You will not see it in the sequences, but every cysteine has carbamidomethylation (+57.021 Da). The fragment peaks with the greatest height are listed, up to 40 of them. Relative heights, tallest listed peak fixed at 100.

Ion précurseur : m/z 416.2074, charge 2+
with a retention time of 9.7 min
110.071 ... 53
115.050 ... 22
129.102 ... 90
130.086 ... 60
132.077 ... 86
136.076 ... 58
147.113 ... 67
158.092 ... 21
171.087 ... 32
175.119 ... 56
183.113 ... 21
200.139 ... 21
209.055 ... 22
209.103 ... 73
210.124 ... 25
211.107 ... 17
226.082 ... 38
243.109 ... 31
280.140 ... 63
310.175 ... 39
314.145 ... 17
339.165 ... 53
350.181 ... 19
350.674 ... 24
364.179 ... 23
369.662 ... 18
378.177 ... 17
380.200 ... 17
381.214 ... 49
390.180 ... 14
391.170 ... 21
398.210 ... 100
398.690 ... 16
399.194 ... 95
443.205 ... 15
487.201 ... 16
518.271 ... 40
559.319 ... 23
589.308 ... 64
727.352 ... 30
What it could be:
#1 NQAHAYK (confidence 99%)
Modifications: none
Calculated mass: 830.4035 Da
Precursor error: -3.9 ppm
Stretches of unproven order: N1-Q2
Ions assigned:
110.071 → H immonium
129.102 → y1-H2O
130.086 → y1-NH3
136.076 → Y immonium
147.113 → y1
226.082 → b2-NH3
243.109 → b2
280.140 → int AHA
310.175 → y2
314.145 → b3
350.674 → y6-NH3++
381.214 → y3
443.205 → int AHAY
518.271 → y4
589.308 → y5

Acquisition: The peptides come from proteins digested with trypsin. Tandem mass spectra were obtained on Q Exactive by means of HCD fragmentation.